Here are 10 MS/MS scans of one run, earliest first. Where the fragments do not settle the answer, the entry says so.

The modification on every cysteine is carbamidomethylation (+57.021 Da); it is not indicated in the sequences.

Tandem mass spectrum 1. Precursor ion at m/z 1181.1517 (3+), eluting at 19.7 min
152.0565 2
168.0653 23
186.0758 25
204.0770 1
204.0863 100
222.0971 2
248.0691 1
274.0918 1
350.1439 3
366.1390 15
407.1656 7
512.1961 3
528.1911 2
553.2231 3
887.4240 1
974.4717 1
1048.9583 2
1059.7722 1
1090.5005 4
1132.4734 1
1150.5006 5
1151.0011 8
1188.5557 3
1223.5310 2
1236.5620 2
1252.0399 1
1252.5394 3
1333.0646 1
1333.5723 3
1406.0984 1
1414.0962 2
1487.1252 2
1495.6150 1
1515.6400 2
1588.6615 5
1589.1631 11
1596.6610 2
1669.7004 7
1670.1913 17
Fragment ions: none
Call: unassigned

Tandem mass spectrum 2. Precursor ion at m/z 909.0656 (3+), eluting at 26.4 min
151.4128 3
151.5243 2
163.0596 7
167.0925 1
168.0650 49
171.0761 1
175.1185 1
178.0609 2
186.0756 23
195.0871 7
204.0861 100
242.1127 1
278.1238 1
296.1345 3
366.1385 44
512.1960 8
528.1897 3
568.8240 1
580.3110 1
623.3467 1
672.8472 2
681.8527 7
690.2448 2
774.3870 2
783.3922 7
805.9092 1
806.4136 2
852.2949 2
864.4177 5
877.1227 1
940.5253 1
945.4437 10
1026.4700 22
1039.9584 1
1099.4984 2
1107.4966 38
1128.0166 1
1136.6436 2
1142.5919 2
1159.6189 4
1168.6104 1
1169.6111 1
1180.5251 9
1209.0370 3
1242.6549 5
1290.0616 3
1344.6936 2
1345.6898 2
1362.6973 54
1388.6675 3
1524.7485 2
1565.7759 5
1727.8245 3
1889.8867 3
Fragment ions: a_2 167.0925 | HexNAc-2H2O oxonium 168.0650 | y_1 175.1185 | HexNAc-H2O oxonium 186.0756 | b_2 195.0871 | HexNAc oxonium 204.0861 | b_3-H2O 278.1238 | b_3 296.1345 | HexHexNAc oxonium 366.1385 | HexHexNAcFuc oxonium 512.1960 | Hex2HexNAc oxonium 528.1897 | Y0++ 580.3110 | b_6 623.3467 | Y1++ 681.8527 | Y2++ 783.3922 | Y3++ 864.4177 | Y4++ 945.4437 | Y5++ 1026.4700 | Y0 1159.6189 | Y1 1362.6973 | Y2 1565.7759 | Y3 1727.8245 | Y4 1889.8867
Call: GHTLTLN[Glycan:HexNAc3Hex5Fuc1]FTR, 90%
Monoisotopic mass: 2724.1747 Da
Explained intensity: 77%

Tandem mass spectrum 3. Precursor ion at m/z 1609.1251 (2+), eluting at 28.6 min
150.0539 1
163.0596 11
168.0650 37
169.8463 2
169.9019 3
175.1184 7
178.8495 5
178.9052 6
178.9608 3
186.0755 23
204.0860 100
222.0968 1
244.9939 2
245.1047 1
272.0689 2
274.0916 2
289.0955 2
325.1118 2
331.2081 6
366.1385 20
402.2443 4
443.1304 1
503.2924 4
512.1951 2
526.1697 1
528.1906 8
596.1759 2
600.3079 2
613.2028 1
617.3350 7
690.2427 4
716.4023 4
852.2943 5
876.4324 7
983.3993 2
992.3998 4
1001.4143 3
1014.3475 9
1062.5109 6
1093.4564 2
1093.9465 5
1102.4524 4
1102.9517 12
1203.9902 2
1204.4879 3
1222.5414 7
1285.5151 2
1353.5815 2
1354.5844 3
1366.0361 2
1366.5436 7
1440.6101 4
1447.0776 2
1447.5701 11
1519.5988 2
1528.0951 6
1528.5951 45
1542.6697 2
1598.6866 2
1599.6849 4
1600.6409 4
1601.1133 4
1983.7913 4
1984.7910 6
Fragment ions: HexNAc-2H2O oxonium 168.0650 | y_1 175.1184 | HexNAc-H2O oxonium 186.0755 | HexNAc oxonium 204.0860 | b_2-NH3 272.0689 | b_2 289.0955 | y_3 331.2081 | HexHexNAc oxonium 366.1385 | y_4 402.2443 | b_4-NH3 443.1304 | y_5 503.2924 | Hex2HexNAc oxonium 528.1906 | y_6-NH3 600.3079 | y_6 617.3350 | y_7 716.4023 | y_8 876.4324 | y_9 1062.5109 | Y1++ 1102.4524 | Y2++ 1203.9902 | Y2++ M+1 1204.4879 | y_10 1222.5414 | y_11 1353.5815 | y_11 M+1 1354.5844 | Y4++ 1366.0361 | y_12 1440.6101 | Y5++ 1447.0776 | y_14 1598.6866 | y_14 M+1 1599.6849
Call: QCNGTSMCWCVNTAGVR with an N-glycan of about 1216 Da, composition not settled, 90%

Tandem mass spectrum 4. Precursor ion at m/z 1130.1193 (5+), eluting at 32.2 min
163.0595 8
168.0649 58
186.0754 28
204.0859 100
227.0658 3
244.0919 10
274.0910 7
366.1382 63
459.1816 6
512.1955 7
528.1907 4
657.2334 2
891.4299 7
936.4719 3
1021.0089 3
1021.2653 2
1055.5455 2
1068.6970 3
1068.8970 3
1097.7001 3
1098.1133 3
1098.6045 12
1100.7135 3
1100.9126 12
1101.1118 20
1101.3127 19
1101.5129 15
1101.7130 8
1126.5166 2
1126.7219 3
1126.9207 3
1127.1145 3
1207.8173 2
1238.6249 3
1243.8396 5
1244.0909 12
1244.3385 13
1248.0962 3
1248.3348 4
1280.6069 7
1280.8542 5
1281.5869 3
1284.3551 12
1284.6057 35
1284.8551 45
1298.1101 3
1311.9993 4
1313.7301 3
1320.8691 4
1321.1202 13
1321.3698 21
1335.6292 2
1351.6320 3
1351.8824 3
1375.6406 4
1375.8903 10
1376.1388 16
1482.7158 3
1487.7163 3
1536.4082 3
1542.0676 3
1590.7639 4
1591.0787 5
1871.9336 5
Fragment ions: none
Call: none found

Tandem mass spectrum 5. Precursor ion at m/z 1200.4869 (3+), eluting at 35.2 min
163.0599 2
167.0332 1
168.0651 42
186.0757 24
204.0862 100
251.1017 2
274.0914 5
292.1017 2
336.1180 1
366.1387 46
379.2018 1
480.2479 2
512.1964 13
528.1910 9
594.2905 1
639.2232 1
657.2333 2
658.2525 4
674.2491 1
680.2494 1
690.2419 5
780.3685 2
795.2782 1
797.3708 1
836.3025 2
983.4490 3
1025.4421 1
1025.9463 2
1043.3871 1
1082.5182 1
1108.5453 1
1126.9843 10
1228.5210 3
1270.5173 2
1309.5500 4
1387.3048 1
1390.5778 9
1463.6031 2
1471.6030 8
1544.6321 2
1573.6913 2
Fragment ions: HexNAc-2H2O oxonium 168.0651 | HexNAc-H2O oxonium 186.0757 | HexNAc oxonium 204.0862 | a_2 251.1017 | b_3 336.1180 | HexHexNAc oxonium 366.1387 | y_3 379.2018 | y_4 480.2479 | HexHexNAcFuc oxonium 512.1964 | Hex2HexNAc oxonium 528.1910 | y_5 594.2905 | b_6 680.2494 | y_6 780.3685 | b_7 795.2782 | Y0++ 1025.4421 | Y0++ M+1 1025.9463 | b_9 1043.3871 | y_9 1108.5453 | Y1++ 1126.9843 | Y2++ 1228.5210 | b_11 1270.5173 | Y3++ 1309.5500 | Y4++ 1390.5778 | Y5++ 1471.6030
Call: DYGSQEDFTQVWNTTMK with an N-glycan of about 1550 Da, composition not settled, 90%

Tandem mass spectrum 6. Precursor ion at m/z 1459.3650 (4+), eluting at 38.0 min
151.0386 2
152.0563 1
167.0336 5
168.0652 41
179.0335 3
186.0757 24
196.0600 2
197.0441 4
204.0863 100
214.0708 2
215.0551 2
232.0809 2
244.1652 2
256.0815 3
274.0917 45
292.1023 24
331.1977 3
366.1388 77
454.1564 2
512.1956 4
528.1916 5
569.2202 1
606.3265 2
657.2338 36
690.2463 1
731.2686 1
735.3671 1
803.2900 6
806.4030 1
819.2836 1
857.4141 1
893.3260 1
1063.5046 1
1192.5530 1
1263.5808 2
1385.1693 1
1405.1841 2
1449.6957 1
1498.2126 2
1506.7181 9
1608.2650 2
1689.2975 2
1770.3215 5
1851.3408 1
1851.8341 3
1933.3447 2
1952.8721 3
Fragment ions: HexNAc-2H2O oxonium 168.0652 | HexNAc-H2O oxonium 186.0757 | HexNAc oxonium 204.0863 | y_2 244.1652 | NeuAc-H2O oxonium 274.0917 | NeuAc oxonium 292.1023 | y_3 331.1977 | HexHexNAc oxonium 366.1388 | HexHexNAcFuc oxonium 512.1956 | Hex2HexNAc oxonium 528.1916 | y_5 606.3265 | HexHexNAcNeuAc oxonium 657.2338 | y_6 735.3671 | y_7 806.4030 | y_9 1063.5046 | y_10 1192.5530 | y_11 1263.5808 | Y0++ 1405.1841 | y_13 1449.6957 | Y1++ 1506.7181 | Y2++ 1608.2650 | Y3++ 1689.2975 | Y4++ 1770.3215 | Y5++ 1851.3408 | Y5++ M+1 1851.8341
Call: LPTQNITFQTESSVAEQEAEFQSPK, glycosylated (about 3024 Da of glycan, composition uncertain), taking the precursor as the M+1 isotope peak, 90%

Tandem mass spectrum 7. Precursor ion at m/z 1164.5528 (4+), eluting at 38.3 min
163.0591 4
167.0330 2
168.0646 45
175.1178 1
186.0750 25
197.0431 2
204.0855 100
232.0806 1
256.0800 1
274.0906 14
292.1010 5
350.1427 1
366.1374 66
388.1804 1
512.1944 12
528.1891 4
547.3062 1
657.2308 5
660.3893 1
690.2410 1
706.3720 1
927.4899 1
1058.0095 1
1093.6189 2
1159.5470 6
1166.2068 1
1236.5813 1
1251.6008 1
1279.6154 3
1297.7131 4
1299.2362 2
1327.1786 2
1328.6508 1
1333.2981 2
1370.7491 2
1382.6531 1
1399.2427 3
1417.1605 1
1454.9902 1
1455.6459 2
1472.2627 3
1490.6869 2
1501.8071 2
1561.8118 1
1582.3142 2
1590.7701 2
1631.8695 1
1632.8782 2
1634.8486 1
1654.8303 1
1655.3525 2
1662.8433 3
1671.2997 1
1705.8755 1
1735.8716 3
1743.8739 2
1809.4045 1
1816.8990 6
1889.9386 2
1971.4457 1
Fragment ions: none
Call: none found

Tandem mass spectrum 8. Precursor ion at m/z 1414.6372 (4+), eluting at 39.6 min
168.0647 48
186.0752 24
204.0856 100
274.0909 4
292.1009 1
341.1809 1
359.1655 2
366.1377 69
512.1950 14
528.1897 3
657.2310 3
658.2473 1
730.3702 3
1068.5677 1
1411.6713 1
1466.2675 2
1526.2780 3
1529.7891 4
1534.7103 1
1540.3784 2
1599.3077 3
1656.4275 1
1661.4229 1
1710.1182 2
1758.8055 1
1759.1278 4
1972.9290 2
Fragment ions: none
Call: none found

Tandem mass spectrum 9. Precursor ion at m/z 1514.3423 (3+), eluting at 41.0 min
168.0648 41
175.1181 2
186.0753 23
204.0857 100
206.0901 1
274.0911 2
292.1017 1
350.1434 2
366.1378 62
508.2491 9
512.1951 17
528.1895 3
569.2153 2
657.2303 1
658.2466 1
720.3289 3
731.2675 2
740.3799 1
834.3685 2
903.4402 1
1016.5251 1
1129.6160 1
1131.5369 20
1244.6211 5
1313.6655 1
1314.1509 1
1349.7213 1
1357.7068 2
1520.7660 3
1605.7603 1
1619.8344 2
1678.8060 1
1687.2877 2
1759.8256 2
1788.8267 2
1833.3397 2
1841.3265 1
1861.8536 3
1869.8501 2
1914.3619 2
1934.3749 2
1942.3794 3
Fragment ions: none
Call: unassigned

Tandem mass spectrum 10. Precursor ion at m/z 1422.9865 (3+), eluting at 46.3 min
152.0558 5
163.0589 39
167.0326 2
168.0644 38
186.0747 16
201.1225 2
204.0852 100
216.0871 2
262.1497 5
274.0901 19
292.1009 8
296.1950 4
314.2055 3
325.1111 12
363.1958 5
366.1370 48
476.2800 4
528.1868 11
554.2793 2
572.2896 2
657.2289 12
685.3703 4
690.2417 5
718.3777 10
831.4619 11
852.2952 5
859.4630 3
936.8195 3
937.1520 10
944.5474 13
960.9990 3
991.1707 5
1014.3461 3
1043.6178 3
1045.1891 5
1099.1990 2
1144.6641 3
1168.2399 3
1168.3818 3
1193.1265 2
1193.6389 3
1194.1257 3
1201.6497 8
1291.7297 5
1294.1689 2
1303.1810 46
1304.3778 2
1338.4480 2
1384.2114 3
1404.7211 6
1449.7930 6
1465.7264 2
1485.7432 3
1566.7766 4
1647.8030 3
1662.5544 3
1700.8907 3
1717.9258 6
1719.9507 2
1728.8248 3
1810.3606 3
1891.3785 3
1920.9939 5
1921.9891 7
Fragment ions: HexNAc-2H2O oxonium 168.0644 | HexNAc-H2O oxonium 186.0747 | b_2 201.1225 | HexNAc oxonium 204.0852 | y_2 262.1497 | b_3-H2O 296.1950 | b_3 314.2055 | y_3 363.1958 | HexHexNAc oxonium 366.1370 | y_4 476.2800 | Hex2HexNAc oxonium 528.1868 | b_6 685.3703 | y_6 718.3777 | y_7 831.4619 | y_16++ 859.4630 | Y2+++ 936.8195 | y_8 944.5474 | y_9 1043.6178 | y_10 1144.6641 | Y0++ 1201.6497 | y_11 1291.7297 | Y1++ 1303.1810 | Y2++ 1404.7211 | y_13 1449.7930 | Y3++ 1485.7432 | Y4++ 1566.7766 | Y5++ 1647.8030 | y_16-NH3 1700.8907 | y_16 1717.9258
Call: LSLLEEPGNGTFTVILNQLTSR, glycosylated (about 1865 Da of glycan, composition uncertain), 90%

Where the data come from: The protease here was trypsin. Fragmentation was done with HCD.